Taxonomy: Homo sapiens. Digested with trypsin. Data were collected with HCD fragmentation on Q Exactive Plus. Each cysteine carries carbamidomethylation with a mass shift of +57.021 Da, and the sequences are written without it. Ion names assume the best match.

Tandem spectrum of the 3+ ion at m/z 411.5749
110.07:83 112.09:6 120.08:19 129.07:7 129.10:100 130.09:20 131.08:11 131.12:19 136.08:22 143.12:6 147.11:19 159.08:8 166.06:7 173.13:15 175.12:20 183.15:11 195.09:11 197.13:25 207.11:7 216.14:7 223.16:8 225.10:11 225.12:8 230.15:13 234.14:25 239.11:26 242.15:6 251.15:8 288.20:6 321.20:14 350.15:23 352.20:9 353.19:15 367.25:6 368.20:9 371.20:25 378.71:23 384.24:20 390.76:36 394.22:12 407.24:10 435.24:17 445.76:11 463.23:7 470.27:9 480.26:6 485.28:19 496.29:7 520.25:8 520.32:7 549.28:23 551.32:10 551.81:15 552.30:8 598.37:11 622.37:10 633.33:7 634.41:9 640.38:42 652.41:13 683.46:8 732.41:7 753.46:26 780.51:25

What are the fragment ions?
y1 147.11; y2 234.14; y3 371.20; y4 470.27; y6 640.38; y7 753.46; y8^2 445.76; y9^2 496.29; b2 242.15; b4 480.26; y1-H2O 129.10; y1-NH3 130.09; y2-H2O 216.14; y3-H2O 353.19; y6-H2O 622.37; y10-H2O^2 551.32; y10-NH3^2 551.81; b2-NH3 225.12; b4-NH3 463.23; b6-NH3 633.33; int. THI 352.20; int. GLVH 407.24; Imm-H 110.07

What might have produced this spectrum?
LQTHIGLVHSK (confidence 0.99)

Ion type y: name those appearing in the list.
y1, y2, y3, y4, y6, y7, y8 and y9.

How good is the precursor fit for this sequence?
Taking 411.5752 as the calculated m/z, the error equals -0.7 ppm.

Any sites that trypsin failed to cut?
There are none.

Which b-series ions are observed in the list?
b2 and b4.